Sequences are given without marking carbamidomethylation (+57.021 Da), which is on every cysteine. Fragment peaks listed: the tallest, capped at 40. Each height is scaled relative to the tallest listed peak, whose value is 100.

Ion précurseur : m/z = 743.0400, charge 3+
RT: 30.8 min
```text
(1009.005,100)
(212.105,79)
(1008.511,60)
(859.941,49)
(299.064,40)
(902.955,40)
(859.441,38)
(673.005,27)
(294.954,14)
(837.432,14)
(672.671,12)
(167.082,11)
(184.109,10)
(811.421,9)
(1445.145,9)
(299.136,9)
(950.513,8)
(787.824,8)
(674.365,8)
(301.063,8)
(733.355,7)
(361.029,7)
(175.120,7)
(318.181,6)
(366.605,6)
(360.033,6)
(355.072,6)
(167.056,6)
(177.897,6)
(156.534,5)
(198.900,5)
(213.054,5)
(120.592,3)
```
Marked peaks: 175.120 = y1, 674.365 = y5, 837.432 = y6, 950.513 = y7, 859.441 = y15^2, 902.955 = y16^2, 1008.511 = y18^2, 672.671 = y18^3, 212.105 = b2, 184.109 = a2, 299.136 = internal PNS, 673.005 = y18^3+i, 859.941 = y15^2+i, 1009.005 = y18^2+i
Call: PNPNSPANSQAAQLYQENKR - good
Molecular formula: C93H147N31O33
Error: +9.2 ppm
Intensity explained: 73%
Cleavages seen: 7 of 19
Residues whose order the peaks leave open: P1-N2, P3-N4, P6-Q13, Q16-K19

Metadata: The sample is from Homo sapiens. Fragmentation by HCD.